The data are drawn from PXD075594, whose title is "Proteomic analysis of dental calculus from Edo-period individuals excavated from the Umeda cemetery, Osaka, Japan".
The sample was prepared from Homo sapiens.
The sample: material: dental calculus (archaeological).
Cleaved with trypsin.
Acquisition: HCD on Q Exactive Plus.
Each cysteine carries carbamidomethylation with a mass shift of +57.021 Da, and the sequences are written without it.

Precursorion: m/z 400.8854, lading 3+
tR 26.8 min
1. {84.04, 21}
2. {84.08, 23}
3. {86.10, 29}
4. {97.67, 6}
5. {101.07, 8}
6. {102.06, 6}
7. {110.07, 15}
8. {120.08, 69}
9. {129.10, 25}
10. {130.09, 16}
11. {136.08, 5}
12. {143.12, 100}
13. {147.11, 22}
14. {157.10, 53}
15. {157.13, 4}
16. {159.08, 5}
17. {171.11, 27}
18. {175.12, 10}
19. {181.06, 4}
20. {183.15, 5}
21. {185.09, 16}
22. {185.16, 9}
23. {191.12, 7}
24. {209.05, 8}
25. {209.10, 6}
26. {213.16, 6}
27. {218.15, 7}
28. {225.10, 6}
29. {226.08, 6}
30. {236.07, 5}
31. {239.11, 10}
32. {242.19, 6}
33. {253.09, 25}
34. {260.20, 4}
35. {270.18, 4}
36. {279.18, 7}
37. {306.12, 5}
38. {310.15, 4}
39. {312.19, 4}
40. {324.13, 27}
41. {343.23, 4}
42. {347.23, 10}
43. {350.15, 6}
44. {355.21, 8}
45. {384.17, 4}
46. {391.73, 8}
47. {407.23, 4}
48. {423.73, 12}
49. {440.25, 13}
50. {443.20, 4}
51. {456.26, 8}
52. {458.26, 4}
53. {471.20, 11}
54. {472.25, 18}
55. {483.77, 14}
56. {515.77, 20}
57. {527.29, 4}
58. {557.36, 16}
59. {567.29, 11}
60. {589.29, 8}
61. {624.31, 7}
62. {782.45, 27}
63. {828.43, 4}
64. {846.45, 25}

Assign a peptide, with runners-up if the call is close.
AVSPPARN[+0.9840]M[+15.9949]LK [95%]

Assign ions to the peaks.
y1 +K 147.11 | y2 +L 260.20 | y3 +M[+15.9949] 407.23 | y7 846.45 | y7^2 423.73 | y8^2 +P 472.25 | y9^2 +S 515.77 | b2 +AV 171.11 | y1-H2O 129.10 | y1-NH3 130.09 | y2-H2O 242.19 | y3-CH4SO 343.23 | y4-CH4SO 458.26 | y7-CH4SO 782.45 | y7-CH4SO^2 391.73 | y8-CH4SO^2 440.25 | y9-CH4SO^2 483.77 | a2 143.12 | immonium K-NH3 84.08 | immonium L/I 86.10

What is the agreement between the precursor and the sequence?
Computed m/z 400.8850, giving +0.9 ppm error.

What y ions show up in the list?
y1, y2, y3, y7, y8 and y9.

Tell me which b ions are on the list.
b2.